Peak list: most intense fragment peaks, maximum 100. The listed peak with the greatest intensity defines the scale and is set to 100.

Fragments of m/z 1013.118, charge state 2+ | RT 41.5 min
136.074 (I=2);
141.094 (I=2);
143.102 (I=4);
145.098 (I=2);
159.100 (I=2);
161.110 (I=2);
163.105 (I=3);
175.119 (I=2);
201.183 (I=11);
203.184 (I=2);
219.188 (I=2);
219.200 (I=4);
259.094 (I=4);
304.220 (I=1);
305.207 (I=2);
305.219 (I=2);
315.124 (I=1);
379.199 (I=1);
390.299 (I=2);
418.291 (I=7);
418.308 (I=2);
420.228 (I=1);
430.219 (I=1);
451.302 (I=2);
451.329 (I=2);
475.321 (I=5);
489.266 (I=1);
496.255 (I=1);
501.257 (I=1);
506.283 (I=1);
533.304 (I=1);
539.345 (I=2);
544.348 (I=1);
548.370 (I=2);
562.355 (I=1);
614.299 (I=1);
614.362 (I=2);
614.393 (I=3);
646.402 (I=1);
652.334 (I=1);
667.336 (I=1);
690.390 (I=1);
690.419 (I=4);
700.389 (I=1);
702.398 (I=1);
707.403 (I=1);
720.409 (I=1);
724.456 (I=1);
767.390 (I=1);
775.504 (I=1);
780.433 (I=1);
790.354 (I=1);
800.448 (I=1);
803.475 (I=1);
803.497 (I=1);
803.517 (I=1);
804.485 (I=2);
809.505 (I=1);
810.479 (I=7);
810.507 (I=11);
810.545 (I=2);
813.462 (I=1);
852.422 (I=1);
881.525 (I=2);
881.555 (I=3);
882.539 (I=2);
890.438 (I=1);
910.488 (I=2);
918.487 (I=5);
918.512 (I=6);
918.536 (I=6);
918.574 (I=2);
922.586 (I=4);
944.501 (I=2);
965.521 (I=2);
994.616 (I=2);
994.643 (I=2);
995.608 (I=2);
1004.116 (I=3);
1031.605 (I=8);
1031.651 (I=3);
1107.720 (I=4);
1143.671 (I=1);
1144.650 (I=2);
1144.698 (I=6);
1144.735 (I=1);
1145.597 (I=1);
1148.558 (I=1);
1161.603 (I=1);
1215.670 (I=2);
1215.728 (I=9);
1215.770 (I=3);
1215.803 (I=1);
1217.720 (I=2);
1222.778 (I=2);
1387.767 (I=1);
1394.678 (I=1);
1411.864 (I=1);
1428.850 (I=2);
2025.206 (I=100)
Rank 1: [iTRAQ8plex]-LGSQLDILAPVK[iTRAQ8plex]Y (secure)
PTMs: an iTRAQ 8-plex tag on the N-terminus and an iTRAQ 8-plex tag on K12
Molecular formula: C80[13C]14H157N21[15N]2O25
Explained intensity: 25%
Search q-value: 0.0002
Observed mass: 2024.221 Da
Order not fixed by the main ion series: P10-V11
Marked peaks:
* 136.07 = immonium Y
* 390.30 = a1
* 418.29 = b1
* 475.32 = b2
* 544.35 = b3-H2O
* 562.36 = b3
* 614.39 = y2
* 690.42 = b4
* 775.50 = a5
* 803.50 = b5
* 804.49 = y12(2+)
* 810.51 = y4
* 881.53 = y5
* 918.51 = b6
* 922.59 = b12(2+)
* 994.62 = y6
* 1004.12 = precursor-H2O(2+)
* 1031.61 = b7
* 1107.72 = y7
* 1144.70 = b8
* 1215.73 = b9
* 1411.86 = b11

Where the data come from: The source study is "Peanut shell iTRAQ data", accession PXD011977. This sample is of Arachis hypogaea origin. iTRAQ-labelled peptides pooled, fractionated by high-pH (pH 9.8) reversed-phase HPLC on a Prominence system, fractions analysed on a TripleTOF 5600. Sample details: run type: fraction series; material: shell; extract: high-pH reversed-phase peptide fraction; itraq channels: mixed treatment conditions. Digestion: trypsin. The mass spectrometer was TripleTOF 5600.